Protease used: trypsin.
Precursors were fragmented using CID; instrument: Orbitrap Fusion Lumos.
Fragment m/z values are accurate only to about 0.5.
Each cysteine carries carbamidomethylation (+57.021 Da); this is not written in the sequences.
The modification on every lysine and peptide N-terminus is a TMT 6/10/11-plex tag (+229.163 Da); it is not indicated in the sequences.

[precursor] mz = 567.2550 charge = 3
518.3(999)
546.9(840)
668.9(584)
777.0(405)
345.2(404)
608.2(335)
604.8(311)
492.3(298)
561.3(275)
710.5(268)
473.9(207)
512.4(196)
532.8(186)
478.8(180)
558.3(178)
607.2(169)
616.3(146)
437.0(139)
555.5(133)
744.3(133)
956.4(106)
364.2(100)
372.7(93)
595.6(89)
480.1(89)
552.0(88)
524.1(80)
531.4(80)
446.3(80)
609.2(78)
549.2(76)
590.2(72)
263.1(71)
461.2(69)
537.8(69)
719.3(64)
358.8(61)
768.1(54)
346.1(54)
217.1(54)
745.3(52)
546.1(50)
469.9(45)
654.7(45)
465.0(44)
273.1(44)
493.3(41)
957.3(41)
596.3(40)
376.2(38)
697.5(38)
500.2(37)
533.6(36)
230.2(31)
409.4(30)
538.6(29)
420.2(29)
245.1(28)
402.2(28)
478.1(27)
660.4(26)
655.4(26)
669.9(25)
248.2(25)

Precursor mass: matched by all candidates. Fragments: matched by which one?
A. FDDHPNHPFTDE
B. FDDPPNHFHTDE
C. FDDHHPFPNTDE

Answer: A (FDDHPNHPFTDE).

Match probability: 99%
Annotation:
| m/z | ion |
|---|---|
| 518.3 | b11+++ |
| 546.9 | b7++ |
| 668.9 | b9++ |
| 777.0 | b11++ |
| 608.2 | y5 |
| 604.8 | y10++ |
| 492.3 | b2 |
| 561.3 | precursor-H2O+++ |
| 710.5 | b10-H2O++ |
| 478.8 | y8++ |
| 607.2 | b3 |
| 744.3 | b4 |
| 956.4 | y8 |
| 364.2 | y3 |
| 372.7 | b4++ |
| 595.6 | b8++ or y10-H2O++ |
| 480.1 | b10+++ |
| 609.2 | y5 M+1 |
| 263.1 | y2 |
| 719.3 | b10++ |
| 957.3 | y8 M+1 |
| 245.1 | y2-H2O |